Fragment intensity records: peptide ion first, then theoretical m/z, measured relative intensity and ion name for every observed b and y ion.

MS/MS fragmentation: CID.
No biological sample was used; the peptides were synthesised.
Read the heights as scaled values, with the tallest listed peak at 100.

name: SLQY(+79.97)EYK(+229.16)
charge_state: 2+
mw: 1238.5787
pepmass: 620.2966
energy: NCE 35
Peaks
1. 201.123/2 [b2]
2. 329.182/4 [b3]
3. 376.276/50 [y1]
4. 520.239/100 [y5++]
5. 539.339/36 [y2]
6. 572.212/18 [b4]
7. 576.781/3 [y6++]
8. 668.382/19 [y3]
9. 701.254/15 [b5]
10. 864.318/19 [b6]
11. 911.411/35 [y4]
12. 1039.470/1 [y5]

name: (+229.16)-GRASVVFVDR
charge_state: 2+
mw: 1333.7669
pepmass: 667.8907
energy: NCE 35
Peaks
1. 287.192/1 [b1]
2. 290.146/1 [y2]
3. 350.719/2 [b5++]
4. 389.214/2 [y3]
5. 400.253/2 [b6++]
6. 443.293/4 [b2]
7. 446.748/2 [y8++]
8. 473.787/9 [b7++]
9. 514.330/3 [b3]
10. 523.321/6 [b8++]
11. 524.799/2 [y9++]
12. 536.283/3 [y4]
13. 580.835/51 [b9++]
14. 601.362/4 [b4]
15. 635.351/62 [y5]
16. 700.430/2 [b5]
17. 734.420/2 [y6]
18. 799.499/2 [b6]
19. 821.452/4 [y7]
20. 892.489/10 [y8]
21. 946.567/4 [b7]
22. 1045.636/4 [b8]
23. 1160.662/100 [b9]

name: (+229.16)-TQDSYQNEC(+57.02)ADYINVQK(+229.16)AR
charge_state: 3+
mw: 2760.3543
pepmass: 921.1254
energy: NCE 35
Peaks
1. 331.218/2 [b1]
2. 366.240/1 [y4++]
3. 415.774/3 [y5++]
4. 459.276/5 [b2]
5. 472.796/4 [y6++]
6. 529.338/4 [y7++]
7. 574.303/45 [b3]
8. 603.414/6 [y3]
9. 610.869/100 [y8++]
10. 661.335/9 [b4]
11. 668.383/4 [y9++]
12. 703.901/3 [y10++]
13. 731.473/10 [y4]
14. 783.917/8 [y11++]
15. 824.399/13 [b5]
16. 830.541/7 [y5]
17. 848.438/6 [y12++]
18. 905.459/3 [y13++]
19. 944.584/20 [y6]
20. 952.457/17 [b6]
21. 969.489/5 [y14++]
22. 1051.020/3 [y15++]
23. 1057.668/10 [y7]
24. 1066.500/9 [b7]
25. 1094.536/79 [y16++]
26. 1152.050/8 [y17++]
27. 1195.543/15 [b8]
28. 1216.079/6 [y18++]
29. 1220.731/10 [y8]
30. 1258.610/8 [b17++]
31. 1294.129/13 [b18++]
32. 1335.758/6 [y9]
33. 1355.573/3 [b9]
34. 1406.795/4 [y10]
35. 1426.611/3 [b10]
36. 1541.638/30 [b11]
37. 1566.826/4 [y11]
38. 1695.869/1 [y12]
39. 1704.701/3 [b12]
40. 1809.911/1 [y13]
41. 1817.785/2 [b13]

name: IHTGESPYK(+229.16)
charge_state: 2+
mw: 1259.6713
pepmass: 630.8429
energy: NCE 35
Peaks
1. 251.150/60 [b2]
2. 269.635/4 [b5++]
3. 313.151/2 [b6++]
4. 352.198/19 [b3]
5. 362.216/1 [y4++]
6. 376.276/34 [y1]
7. 409.219/12 [b4]
8. 426.737/11 [y5++]
9. 443.209/4 [b8++]
10. 455.248/2 [y6++]
11. 505.771/7 [y7++]
12. 538.262/36 [b5]
13. 539.339/18 [y2]
14. 574.301/62 [y8++]
15. 625.294/5 [b6]
16. 636.392/40 [y3]
17. 722.347/4 [b7]
18. 723.424/50 [y4]
19. 852.466/8 [y5]
20. 885.410/8 [b8]
21. 909.488/38 [y6]
22. 1010.536/100 [y7]

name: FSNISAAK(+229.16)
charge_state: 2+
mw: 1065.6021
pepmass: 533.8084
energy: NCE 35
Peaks
1. 349.151/12 [b3]
2. 376.276/44 [y1]
3. 416.758/7 [y6++]
4. 447.313/64 [y2]
5. 460.274/3 [y7++]
6. 462.235/49 [b4]
7. 518.350/39 [y3]
8. 549.267/13 [b5]
9. 605.382/100 [y4]
10. 620.304/25 [b6]
11. 691.341/19 [b7]
12. 718.466/6 [y5]
13. 832.509/2 [y6]

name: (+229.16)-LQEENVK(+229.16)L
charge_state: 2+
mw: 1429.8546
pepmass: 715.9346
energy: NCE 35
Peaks
1. 343.254/20 [b1]
2. 351.739/1 [y4++]
3. 416.260/2 [y5++]
4. 471.313/16 [b2]
5. 489.360/25 [y2]
6. 544.811/4 [y7++]
7. 588.428/11 [y3]
8. 600.355/33 [b3]
9. 650.387/100 [b7++]
10. 702.471/22 [y4]
11. 729.398/12 [b4]
12. 831.514/20 [y5]
13. 843.441/15 [b5]
14. 942.509/23 [b6]
15. 960.556/17 [y6]
16. 1088.615/25 [y7]

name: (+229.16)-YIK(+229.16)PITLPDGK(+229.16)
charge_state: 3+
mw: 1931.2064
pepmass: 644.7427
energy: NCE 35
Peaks
1. 323.192/5 [y4++]
2. 376.276/1 [y1]
3. 379.734/2 [y5++]
4. 393.234/6 [b1]
5. 432.291/32 [b3++]
6. 433.297/91 [y2]
7. 506.318/5 [b2]
8. 535.326/1 [y8++]
9. 537.360/34 [b5++]
10. 548.324/7 [y3]
11. 587.884/100 [b6++]
12. 692.952/1 [b8++]
13. 713.955/6 [y9++]
14. 750.466/62 [b9++]
15. 758.461/10 [y5]
16. 770.497/8 [y10++]
17. 778.976/1 [b10++]
18. 859.509/11 [y6]
19. 863.576/4 [b3]
20. 1069.646/12 [y8]
21. 1287.844/3 [b7]

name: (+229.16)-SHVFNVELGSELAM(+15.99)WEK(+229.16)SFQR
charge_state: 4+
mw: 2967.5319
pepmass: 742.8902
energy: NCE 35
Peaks
1. 277.168/2 [b3++]
2. 303.178/1 [y2]
3. 317.202/2 [b1]
4. 341.864/2 [y6+++]
5. 350.703/7 [b4++]
6. 407.724/39 [b5++]
7. 447.772/3 [y5++]
8. 450.246/1 [y3]
9. 452.903/1 [y8+++]
10. 454.261/9 [b2]
11. 457.258/36 [b6++]
12. 512.293/5 [y6++]
13. 521.780/89 [b7++]
14. 537.278/3 [y4]
15. 553.330/14 [b3]
16. 557.291/2 [y11+++]
17. 578.322/48 [b8++]
18. 586.301/7 [y12+++]
19. 605.333/10 [y7++]
20. 606.832/21 [b9++]
21. 643.003/7 [y14+++]
22. 650.348/5 [b10++]
23. 678.850/10 [y8++]
24. 700.398/15 [b4]
25. 714.369/42 [y9++]
26. 719.040/2 [y16+++]
27. 757.054/4 [y17+++]
28. 770.911/13 [y10++]
29. 771.412/27 [b12++]
30. 806.077/3 [y18+++]
31. 806.930/6 [b13++]
32. 811.428/7 [b17+++]
33. 814.441/4 [b5]
34. 835.432/8 [y11++]
35. 840.438/2 [b18+++]
36. 878.948/25 [y12++]
37. 880.448/15 [b14++]
38. 884.786/2 [y20+++]
39. 889.461/2 [b19+++]
40. 894.536/4 [y5]
41. 907.459/100 [y13++]
42. 913.509/5 [b6]
43. 932.147/4 [b20+++]
44. 964.001/48 [y14++]
45. 973.488/2 [b15++]
46. 1023.578/1 [y6]
47. 1028.522/47 [y15++]
48. 1038.009/6 [b16++]
49. 1042.552/5 [b7]
50. 1078.056/7 [y16++]
51. 1135.078/5 [y17++]
52. 1208.612/2 [y18++]
53. 1209.658/1 [y7]
54. 1326.676/1 [y20++]